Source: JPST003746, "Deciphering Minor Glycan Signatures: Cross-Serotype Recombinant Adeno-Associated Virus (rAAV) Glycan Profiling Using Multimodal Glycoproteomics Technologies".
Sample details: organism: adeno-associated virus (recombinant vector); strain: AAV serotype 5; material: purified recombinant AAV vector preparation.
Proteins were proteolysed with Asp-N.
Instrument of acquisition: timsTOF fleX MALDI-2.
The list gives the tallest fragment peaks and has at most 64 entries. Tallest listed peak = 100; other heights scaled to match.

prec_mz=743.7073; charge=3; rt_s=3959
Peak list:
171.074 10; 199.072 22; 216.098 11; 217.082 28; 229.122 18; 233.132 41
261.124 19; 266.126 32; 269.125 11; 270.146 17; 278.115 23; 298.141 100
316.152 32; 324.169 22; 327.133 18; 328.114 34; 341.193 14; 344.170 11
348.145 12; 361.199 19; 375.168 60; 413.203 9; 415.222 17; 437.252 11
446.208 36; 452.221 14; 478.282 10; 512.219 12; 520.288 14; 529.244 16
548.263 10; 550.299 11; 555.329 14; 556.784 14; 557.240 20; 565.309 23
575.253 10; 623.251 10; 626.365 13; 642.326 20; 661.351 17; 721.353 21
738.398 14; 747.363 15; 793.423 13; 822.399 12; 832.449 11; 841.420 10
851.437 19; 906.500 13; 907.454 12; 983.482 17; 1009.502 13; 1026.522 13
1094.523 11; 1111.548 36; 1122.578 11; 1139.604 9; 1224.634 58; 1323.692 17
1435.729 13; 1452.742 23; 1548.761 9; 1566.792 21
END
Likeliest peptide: DTVVEPYNATLSVHQLVENT (prob. 90%)
Modified residues: none
Elemental formula: C97H153N25O35
Explained intensity: 29%
Backbone bonds with an ion: 5 of 19
Precursor neutral mass: 2228.100 Da
Order not shown by the fragments: D1-T2, E5-T10, S12-T20
Peaks accounted for: 199.072 is b2-H2O, 216.098 is y2-H2O, 217.082 is b2, 298.141 is b3-H2O, 316.152 is b3, 324.169 is int(SVH), 375.168 is int(PYN), 415.222 is b4, 437.252 is int(LSVH), 822.399 is y7-H2O, 1009.502 is y9-NH3, 1026.522 is y9, 1122.578 is y10-NH3, 1139.604 is y10